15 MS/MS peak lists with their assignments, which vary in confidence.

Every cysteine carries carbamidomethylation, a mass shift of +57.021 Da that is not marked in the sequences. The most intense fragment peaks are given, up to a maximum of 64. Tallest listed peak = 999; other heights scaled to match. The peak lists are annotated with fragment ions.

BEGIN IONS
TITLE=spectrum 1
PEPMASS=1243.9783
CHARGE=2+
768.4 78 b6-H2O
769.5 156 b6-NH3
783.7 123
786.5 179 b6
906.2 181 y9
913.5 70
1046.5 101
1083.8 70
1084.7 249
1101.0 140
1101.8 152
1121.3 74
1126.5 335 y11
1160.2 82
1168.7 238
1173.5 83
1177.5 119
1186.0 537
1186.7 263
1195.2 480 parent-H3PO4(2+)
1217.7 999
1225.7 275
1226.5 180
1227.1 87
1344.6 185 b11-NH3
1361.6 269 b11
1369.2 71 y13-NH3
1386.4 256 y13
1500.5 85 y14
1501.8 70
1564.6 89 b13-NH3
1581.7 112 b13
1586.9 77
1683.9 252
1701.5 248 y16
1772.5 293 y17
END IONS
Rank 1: DLWNWASNNPYGYNSSSNGSSS(+79.97)
Conf.: 60%
Close rivals: DLWNWASNNPYGYNS(+79.97)SSNGSSS (confidence 5%); DLWNWASNNPYGYNSSSNGSS(+79.97)S (confidence 5%); DLWNWASNNPYGYNSSS(+79.97)NGSSS (confidence 5%)
Localization is not certain.

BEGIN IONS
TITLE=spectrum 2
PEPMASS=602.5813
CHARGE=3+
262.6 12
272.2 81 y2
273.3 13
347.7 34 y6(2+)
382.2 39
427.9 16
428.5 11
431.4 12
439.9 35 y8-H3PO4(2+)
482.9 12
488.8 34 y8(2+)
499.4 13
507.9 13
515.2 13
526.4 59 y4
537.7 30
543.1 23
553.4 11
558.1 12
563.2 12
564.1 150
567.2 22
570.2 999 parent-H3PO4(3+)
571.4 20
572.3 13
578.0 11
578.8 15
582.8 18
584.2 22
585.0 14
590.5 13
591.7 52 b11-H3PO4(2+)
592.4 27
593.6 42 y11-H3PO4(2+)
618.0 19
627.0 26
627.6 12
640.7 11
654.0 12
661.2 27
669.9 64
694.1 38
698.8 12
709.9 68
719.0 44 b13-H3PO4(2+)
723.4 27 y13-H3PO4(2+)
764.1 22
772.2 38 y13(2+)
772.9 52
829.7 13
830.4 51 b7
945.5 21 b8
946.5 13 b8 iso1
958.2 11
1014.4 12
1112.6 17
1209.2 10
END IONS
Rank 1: FDFLHGIDS(+79.97)PASS(+79.97)PR
Conf.: 90%
Close rivals: FDFLHGIDS(+79.97)PAS(+79.97)SPR (confidence 10%)
Localization is not certain.
Molecular formula: C74H110N20O29P2
Theoretical neutral mass: 1804.7223 Da

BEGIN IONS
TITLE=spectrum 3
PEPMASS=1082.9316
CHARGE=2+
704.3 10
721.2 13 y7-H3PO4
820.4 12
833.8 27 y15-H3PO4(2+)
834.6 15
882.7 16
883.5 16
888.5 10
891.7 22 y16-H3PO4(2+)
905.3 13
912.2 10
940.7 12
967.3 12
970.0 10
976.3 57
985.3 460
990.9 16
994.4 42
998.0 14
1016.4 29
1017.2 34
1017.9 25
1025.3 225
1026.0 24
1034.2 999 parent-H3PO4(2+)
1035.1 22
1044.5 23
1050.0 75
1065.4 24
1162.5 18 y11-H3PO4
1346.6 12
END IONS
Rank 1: IGDDYQNVNEVVS(+79.97)HGSGS(+79.97)K
Conf.: 35%
Close rivals: IGDDYQNVNEVVSHGS(+79.97)GS(+79.97)K (confidence 35%); IGDDYQNVNEVVS(+79.97)HGS(+79.97)GSK (confidence 15%)
Localization is not certain.

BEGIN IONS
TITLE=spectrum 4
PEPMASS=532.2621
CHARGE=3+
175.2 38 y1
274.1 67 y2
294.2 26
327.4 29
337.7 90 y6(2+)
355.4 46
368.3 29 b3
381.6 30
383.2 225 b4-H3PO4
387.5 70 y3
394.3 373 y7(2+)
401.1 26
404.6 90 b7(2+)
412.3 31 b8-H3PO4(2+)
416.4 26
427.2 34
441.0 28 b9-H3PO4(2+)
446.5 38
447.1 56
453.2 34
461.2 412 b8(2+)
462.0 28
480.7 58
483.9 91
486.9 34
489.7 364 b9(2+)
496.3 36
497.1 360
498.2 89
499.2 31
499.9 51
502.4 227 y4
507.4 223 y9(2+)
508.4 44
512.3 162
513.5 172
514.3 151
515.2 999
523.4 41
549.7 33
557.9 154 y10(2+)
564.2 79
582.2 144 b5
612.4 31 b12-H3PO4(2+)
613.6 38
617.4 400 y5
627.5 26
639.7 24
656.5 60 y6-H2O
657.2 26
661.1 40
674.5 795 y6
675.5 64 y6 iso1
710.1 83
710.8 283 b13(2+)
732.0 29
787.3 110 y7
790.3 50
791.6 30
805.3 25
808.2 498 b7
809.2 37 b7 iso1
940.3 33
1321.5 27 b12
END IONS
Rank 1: S(+79.97)ISITPEIGDDIVR
Conf.: 75%
Close rivals: SIS(+79.97)ITPEIGDDIVR (confidence 25%)
Localization is not certain.

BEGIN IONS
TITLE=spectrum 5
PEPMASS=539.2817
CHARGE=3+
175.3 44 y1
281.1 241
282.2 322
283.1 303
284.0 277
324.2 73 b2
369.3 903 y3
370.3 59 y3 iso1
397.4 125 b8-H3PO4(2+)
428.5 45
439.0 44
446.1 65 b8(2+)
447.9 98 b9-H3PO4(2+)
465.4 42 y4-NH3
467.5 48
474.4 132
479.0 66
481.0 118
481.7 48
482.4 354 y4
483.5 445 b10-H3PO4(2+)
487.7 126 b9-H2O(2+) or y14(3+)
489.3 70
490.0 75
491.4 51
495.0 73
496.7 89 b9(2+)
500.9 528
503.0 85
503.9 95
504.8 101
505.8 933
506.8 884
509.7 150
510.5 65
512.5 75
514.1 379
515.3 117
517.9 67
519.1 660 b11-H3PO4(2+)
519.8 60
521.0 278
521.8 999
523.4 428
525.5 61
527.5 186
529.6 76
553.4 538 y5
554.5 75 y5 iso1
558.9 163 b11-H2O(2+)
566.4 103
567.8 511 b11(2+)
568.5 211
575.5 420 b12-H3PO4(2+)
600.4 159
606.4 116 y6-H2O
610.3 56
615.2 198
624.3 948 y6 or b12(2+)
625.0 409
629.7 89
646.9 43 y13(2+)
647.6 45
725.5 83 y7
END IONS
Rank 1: RS(+79.97)PKPSSATAALPPR
Conf.: 50%
Close rivals: RSPKPSS(+79.97)ATAALPPR (confidence 25%); RSPKPS(+79.97)SATAALPPR (confidence 25%)
Localization is not certain.
Protein match: Cyclin-dependent kinase-like protein (At1g12330, Q9LNB2)

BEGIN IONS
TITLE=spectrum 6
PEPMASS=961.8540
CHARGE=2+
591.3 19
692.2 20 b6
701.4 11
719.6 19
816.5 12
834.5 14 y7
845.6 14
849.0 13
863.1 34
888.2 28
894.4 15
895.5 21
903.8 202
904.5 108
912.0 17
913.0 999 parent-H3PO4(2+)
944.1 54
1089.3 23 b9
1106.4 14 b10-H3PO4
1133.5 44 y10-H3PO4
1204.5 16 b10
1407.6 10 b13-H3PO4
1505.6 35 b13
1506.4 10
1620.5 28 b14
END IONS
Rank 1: FRESGDS(+79.97)DDDGEDDRK
Conf.: 85%
Close rivals: FRES(+79.97)GDSDDDGEDDRK (confidence 5%)
Localization is not certain.
Molecular formula: C71H108N23O38P
Theoretical neutral mass: 1921.6963 Da

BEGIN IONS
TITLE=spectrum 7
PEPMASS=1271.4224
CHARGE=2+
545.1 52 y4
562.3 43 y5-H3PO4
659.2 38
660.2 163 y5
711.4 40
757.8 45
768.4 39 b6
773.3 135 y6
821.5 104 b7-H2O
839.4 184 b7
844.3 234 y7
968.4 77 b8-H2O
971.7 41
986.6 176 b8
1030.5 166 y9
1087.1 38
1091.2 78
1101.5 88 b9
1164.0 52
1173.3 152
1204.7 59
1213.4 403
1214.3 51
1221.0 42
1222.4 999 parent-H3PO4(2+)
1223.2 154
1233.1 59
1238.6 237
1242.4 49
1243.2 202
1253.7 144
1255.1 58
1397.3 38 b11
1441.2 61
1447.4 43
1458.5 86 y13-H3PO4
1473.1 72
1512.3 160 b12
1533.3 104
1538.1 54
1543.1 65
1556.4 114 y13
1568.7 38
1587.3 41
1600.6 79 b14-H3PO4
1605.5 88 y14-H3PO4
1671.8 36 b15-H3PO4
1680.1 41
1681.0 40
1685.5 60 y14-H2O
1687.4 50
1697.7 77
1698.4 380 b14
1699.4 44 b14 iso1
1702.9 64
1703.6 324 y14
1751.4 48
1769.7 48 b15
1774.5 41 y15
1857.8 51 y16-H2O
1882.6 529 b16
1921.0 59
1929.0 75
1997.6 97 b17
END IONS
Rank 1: YQLDM(+15.99)TAFDS(+79.97)EDGEALDDDS(+79.97)E
Conf.: 99%
Molecular formula: C97H142N22O52P2S
Theoretical neutral mass: 2540.8339 Da

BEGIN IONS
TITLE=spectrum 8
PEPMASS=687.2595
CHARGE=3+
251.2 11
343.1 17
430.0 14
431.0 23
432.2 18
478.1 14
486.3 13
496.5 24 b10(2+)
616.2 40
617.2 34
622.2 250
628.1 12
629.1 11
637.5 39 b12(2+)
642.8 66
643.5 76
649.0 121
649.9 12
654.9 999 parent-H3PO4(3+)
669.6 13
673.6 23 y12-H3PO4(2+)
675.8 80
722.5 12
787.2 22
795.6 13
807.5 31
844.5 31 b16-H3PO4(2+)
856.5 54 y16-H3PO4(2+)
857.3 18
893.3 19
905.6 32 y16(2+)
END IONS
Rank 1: IHGHGDSSSLS(+79.97)DS(+79.97)DDDKK
Conf.: 20%
Close rivals: IHGHGDS(+79.97)SSLSDS(+79.97)DDDKK (confidence 10%); IHGHGDSS(+79.97)SLSDS(+79.97)DDDKK (confidence 10%); IHGHGDS(+79.97)SSLS(+79.97)DSDDDKK (confidence 10%)
Localization is not certain.

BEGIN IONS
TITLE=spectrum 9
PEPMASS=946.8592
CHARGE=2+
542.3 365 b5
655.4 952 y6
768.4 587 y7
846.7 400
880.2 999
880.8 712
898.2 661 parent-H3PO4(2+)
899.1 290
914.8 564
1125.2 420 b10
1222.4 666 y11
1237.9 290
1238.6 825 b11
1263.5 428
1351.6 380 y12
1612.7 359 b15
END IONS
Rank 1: DEPAEES(+79.97)DGDLGFGLFD
Conf.: 90%
Molecular formula: C78H110N17O36P
Theoretical neutral mass: 1891.7037 Da

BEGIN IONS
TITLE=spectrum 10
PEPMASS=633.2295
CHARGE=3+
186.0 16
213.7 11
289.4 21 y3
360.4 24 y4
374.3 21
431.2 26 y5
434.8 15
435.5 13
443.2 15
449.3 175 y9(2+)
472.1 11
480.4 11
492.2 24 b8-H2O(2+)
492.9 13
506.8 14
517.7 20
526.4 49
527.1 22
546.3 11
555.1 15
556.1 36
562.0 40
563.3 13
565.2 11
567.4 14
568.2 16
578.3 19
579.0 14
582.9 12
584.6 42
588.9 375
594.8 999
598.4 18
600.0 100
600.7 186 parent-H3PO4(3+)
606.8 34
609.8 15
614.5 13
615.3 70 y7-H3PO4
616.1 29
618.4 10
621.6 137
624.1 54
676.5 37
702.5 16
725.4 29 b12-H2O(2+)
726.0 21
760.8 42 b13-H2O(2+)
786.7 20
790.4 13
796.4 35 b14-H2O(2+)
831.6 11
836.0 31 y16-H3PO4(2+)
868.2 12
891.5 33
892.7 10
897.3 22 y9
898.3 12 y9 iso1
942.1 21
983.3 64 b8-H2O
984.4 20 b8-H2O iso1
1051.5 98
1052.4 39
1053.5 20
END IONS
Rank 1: ES(+79.97)SDHHLDPSS(+79.97)DAAGGR
Conf.: 25%
Close rivals: ESS(+79.97)DHHLDPSS(+79.97)DAAGGR (confidence 25%); ES(+79.97)SDHHLDPS(+79.97)SDAAGGR (confidence 20%); ESS(+79.97)DHHLDPS(+79.97)SDAAGGR (confidence 20%)
Localization is not certain.

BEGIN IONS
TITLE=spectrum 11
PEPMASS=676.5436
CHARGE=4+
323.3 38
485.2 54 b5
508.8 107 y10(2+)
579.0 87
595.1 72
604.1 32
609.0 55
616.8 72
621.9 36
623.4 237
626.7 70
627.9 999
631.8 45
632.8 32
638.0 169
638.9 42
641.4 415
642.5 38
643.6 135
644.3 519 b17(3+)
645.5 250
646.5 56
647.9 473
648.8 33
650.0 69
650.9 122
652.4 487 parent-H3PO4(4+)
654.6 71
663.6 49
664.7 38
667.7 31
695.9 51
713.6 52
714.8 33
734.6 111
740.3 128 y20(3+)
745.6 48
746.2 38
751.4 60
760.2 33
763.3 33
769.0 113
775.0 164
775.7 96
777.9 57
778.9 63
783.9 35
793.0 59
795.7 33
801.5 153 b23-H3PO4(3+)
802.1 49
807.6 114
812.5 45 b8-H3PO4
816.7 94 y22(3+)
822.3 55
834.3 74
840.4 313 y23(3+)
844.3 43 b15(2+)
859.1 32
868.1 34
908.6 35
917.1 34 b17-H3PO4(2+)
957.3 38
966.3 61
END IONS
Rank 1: GKAIDEES(+79.97)LHTS(+79.97)SGDNEKPAVSSGK
Conf.: 25%
Close rivals: GKAIDEESLHTS(+79.97)S(+79.97)GDNEKPAVSSGK (confidence 20%); GKAIDEESLHT(+79.97)S(+79.97)SGDNEKPAVSSGK (confidence 20%); GKAIDEES(+79.97)LHT(+79.97)SSGDNEKPAVSSGK (confidence 15%)
Localization is not certain.

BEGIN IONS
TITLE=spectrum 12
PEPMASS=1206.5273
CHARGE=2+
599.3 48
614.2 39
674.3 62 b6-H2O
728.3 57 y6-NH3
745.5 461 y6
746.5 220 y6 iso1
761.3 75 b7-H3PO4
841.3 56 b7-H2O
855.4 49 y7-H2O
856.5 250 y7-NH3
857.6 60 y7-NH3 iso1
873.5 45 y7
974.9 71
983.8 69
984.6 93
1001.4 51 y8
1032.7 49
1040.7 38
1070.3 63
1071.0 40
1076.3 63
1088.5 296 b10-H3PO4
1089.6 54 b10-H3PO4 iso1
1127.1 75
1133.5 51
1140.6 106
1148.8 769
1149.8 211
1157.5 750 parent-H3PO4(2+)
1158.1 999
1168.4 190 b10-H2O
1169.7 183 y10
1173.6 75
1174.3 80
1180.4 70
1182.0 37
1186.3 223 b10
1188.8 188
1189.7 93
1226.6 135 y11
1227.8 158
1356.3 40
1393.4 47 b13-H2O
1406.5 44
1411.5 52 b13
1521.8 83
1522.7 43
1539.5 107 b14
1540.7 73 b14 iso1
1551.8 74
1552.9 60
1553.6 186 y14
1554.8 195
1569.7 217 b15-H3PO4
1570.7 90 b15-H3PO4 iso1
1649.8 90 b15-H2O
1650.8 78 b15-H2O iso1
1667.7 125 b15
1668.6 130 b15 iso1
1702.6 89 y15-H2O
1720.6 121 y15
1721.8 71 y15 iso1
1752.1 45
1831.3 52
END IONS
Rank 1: GYQTLES(+79.97)PTEGPAQQPSNNWK
Conf.: 85%
Molecular formula: C101H151N28O39P
Theoretical neutral mass: 2411.0431 Da
Protein match: Protein YIP (At2g39805, A0A178VQB7)

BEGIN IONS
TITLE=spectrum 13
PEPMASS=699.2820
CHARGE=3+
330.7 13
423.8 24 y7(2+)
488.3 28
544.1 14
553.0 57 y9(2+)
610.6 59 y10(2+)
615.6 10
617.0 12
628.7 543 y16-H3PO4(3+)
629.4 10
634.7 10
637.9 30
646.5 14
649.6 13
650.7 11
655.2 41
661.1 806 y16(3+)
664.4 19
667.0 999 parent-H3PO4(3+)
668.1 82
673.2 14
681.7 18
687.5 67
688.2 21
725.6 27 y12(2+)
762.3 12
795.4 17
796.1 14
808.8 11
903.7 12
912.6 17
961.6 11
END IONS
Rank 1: DHRAS(+79.97)DDDEEGEIRSER
Conf.: 99%
Molecular formula: C77H123N28O39P
Theoretical neutral mass: 2094.8240 Da

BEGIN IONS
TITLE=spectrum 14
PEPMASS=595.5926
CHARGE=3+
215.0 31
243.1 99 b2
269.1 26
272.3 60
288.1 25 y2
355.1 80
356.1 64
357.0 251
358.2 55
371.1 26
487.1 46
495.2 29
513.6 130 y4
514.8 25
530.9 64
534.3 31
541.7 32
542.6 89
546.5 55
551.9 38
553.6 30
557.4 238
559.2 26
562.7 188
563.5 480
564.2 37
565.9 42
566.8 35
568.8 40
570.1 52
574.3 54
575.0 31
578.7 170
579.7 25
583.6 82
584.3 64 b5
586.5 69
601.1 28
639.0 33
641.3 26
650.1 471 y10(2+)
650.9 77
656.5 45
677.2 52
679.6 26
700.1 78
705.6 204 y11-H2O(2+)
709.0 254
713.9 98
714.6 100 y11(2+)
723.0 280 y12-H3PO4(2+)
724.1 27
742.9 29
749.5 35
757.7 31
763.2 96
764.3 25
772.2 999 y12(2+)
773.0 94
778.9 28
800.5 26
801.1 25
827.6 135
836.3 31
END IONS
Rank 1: IEDEPRS(+79.97)PTS(+79.97)PQLR
Conf.: 80%
Close rivals: IEDEPRSPT(+79.97)S(+79.97)PQLR (confidence 15%)
Localization is not certain.

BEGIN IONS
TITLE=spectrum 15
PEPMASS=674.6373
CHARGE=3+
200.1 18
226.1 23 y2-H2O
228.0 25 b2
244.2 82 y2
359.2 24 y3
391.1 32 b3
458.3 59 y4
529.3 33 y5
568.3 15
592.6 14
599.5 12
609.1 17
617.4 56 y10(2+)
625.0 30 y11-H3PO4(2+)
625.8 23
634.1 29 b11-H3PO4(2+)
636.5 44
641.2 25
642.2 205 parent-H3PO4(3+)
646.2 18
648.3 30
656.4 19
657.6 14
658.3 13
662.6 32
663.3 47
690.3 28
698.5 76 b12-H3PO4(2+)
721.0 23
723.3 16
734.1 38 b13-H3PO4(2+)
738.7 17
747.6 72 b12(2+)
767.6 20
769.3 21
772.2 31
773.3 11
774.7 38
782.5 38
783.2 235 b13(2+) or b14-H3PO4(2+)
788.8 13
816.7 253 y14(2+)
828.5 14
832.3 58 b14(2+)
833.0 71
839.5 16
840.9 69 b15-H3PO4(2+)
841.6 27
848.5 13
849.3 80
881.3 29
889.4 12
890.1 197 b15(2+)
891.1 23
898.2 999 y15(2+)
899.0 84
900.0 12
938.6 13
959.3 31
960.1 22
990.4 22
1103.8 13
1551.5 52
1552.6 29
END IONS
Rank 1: NLYGEVIGT(+79.97)RT(+79.97)EAVDPK
Conf.: 99%
Molecular formula: C81H134N22O34P2
Theoretical neutral mass: 2020.8908 Da

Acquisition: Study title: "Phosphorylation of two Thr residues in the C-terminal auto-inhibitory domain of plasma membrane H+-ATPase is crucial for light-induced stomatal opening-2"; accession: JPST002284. Organism(s): Arabidopsis thaliana. Phosphoproteome analysis of Arabidopsis guard cell protoplasts from wild type and phot1-5 phot2-1 mutant, kept under red light with or without a blue light pulse. The aim is to find which H+-ATPase sites are phosphorylated in response to blue light in a phototropin-dependent way. The enzyme used for digestion was trypsin. The mass spectrometer used for acquisition was LTQ Orbitrap. MS2 resolution: low (0.5 m/z tolerance).